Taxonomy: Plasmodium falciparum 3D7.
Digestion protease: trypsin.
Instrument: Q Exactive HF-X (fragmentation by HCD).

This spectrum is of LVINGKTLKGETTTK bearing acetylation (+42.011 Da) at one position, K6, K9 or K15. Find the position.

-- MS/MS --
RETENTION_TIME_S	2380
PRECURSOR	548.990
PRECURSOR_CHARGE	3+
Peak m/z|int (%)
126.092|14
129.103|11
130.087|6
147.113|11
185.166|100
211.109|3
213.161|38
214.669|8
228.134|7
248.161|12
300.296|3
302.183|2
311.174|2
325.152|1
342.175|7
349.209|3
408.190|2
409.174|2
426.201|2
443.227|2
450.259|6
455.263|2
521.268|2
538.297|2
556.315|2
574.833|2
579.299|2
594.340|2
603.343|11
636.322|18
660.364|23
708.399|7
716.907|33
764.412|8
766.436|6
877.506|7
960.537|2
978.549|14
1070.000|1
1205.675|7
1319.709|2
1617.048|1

The residue carrying it is K6: LVINGK[+42.0106]TLKGETTTK. Placement on K6 fits y7 at 764.412, y8 at 877.506 and y9 at 978.549; placement on K9 does not. On the basis of y2 at 248.161, y6 at 636.322 and y9 at 978.549, the site that fits is K6, not K15.

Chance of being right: 90%
Assigned peaks:
ion	m/z
y1	147.11
y2	248.16
y3	349.21
y4	450.26
y5	579.30
y6	636.32
y7	764.41
y8	877.51
y9	978.55
y10++	574.83
y11	1205.68
y11++	603.34
y12++	660.36
y13++	716.91
y14++	766.44
b2	213.16
y1-H2O	129.10
y1-NH3	130.09
y9-H2O	960.54
y11-H2O++	594.34
y13-NH3++	708.40
a2	185.17
internal-IN	228.13
internal-NGK[+42.0106]T	443.23
internal-INGK[+42.0106]	455.26
Imm-K(ac)-NH3	126.09